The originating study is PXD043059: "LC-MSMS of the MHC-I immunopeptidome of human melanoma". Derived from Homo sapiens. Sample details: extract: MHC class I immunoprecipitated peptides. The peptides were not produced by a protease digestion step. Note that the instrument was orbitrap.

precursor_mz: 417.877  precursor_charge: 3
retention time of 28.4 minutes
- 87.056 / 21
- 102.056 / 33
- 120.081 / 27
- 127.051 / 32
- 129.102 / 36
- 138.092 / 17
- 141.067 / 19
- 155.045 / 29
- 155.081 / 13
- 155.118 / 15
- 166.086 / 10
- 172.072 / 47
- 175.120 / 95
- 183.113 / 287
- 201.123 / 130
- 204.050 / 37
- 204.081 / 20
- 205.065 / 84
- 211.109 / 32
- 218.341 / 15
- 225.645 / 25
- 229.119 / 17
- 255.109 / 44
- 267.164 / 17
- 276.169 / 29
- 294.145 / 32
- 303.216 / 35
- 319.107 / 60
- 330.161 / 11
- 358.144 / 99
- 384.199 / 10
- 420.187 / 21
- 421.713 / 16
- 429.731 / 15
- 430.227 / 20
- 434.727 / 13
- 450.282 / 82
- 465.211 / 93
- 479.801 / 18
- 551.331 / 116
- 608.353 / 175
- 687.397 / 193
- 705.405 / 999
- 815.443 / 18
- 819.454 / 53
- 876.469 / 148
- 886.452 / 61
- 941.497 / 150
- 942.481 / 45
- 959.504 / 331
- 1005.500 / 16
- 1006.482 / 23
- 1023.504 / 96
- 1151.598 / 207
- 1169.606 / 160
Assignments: 175.120 is y1 | 303.216 is y2 | 450.282 is y3 | 225.645 is y3 2+ | 551.331 is y4 | 276.169 is y4 2+ | 608.353 is y5 | 705.405 is y6 | 819.454 is y7 | 876.469 is y8 | 1023.504 is y9 | 229.119 is b2 | 267.164 is y4-H2O 2+ | 687.397 is y6-H2O | 429.731 is y8-H2O 2+ | 430.227 is y8-NH3 2+ | 959.504 is y9-CH4SO | 1005.500 is y9-H2O | 1006.482 is y9-NH3 | 211.109 is b2-H2O | 358.144 is b3-H2O | 102.056 is a1 | 201.123 is a2 | 155.081 is int(PG) | 172.072 is int(GN) | 205.065 is int(M(ox)G) | 319.107 is int(M(ox)GN) | 87.056 is Imm-N | 120.081 is Imm-F
Best candidate: EVM(ox)GNPGTFKR - almost certain, 99%
Calculated monoisotopic mass: 1250.6078 Da
Explained intensity: 68%
Bond coverage: 9 of 10